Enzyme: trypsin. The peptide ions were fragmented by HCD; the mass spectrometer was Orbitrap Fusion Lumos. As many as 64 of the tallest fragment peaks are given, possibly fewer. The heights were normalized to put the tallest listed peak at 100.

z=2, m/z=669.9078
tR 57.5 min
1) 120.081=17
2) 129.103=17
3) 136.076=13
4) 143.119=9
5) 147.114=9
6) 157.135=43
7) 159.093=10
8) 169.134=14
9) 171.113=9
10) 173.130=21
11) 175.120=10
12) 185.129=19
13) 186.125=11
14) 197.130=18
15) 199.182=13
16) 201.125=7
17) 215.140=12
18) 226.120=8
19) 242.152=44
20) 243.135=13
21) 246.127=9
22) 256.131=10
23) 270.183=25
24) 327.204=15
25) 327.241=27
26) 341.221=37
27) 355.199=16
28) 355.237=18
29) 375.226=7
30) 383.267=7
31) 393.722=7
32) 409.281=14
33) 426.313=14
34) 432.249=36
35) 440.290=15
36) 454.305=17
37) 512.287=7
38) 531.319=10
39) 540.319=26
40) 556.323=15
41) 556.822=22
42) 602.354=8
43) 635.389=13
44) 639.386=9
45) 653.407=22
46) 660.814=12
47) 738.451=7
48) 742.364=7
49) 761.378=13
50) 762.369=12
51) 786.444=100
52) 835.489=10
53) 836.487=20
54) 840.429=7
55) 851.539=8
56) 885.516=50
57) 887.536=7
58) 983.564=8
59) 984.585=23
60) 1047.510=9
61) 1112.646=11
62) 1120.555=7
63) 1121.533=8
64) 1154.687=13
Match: AIGLVVPSAVGKLD (99%)
Modifications: none
Molecular formula: C61H107N15O18
Error: +6.9 ppm
Explained intensity: 51%
Backbone bonds with an ion: 9 of 13
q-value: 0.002
Termini: one end was not made by the enzyme
Order not shown by the fragments: A1-I2, P7-S8, K12-D14
Labelled peaks:
375.226  y(3)+
432.249  y(4)+
531.319  y(5)+
602.354  y(6)+
786.444  y(8)+
393.722  y(8)++
885.516  y(9)+
984.585  y(10)+
1154.687  y(12)+
185.129  b(2)+
242.152  b(3)+
355.237  b(4)+
454.305  b(5)+
157.135  a(2)+
327.241  a(4)+
426.313  a(5)+
256.131  internal PSA
270.183  internal GLV
355.199  internal VPSA
383.267  internal IGLV
409.281  internal LVVP
540.319  internal PSAVGK